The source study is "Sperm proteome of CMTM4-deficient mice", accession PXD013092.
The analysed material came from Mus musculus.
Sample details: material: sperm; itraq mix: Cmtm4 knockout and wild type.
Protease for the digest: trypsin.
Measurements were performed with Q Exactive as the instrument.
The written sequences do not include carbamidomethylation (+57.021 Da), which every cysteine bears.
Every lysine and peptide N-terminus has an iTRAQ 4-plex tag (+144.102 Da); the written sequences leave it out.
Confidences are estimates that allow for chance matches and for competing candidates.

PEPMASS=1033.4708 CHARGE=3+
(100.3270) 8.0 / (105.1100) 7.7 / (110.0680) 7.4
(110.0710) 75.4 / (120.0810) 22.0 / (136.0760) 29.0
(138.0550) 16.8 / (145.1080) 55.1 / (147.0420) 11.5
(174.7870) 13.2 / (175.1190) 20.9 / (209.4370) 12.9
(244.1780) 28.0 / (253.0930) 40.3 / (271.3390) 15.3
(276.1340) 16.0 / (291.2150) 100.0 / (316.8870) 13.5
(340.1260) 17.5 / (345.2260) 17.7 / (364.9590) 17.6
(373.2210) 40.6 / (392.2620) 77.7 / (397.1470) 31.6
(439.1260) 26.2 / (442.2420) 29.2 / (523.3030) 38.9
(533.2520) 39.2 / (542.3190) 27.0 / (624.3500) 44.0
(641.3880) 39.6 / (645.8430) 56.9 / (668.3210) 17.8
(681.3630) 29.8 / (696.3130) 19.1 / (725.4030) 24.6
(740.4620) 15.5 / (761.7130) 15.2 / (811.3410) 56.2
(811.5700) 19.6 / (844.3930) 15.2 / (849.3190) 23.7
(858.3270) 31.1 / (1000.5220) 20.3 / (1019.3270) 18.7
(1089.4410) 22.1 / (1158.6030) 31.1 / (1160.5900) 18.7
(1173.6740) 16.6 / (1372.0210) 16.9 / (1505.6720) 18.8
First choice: VECYDYDNDGSHDLIGTFQTTMTK
Estimated probability: 99%
Chemical formula: C127[13C]6H200N32[15N]2O47S2; Calculated mass: 3097.3889 Da; Intensity explained: 64%; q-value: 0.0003
Fragment matches: 291.2150 y_1, 392.2620 y_2, 523.3030 y_3, 624.3500 y_4, 725.4030 y_5, 1000.5220 y_7, 1158.6030 y_9, 244.1780 b_1, 373.2210 b_2, 533.2520 b_3, 696.3130 b_4, 811.3410 b_5, 1089.4410 b_7, 849.3190 b_13-NH3^2, 345.2260 a_2, 668.3210 a_4, 253.0930 internal HD, 276.1340 internal FQ, 340.1260 internal SHD, 397.1470 internal DGSH, 439.1260 internal CYD, 110.0710 imm. H, 120.0810 imm. F, 136.0760 imm. Y, 145.1080 whole tag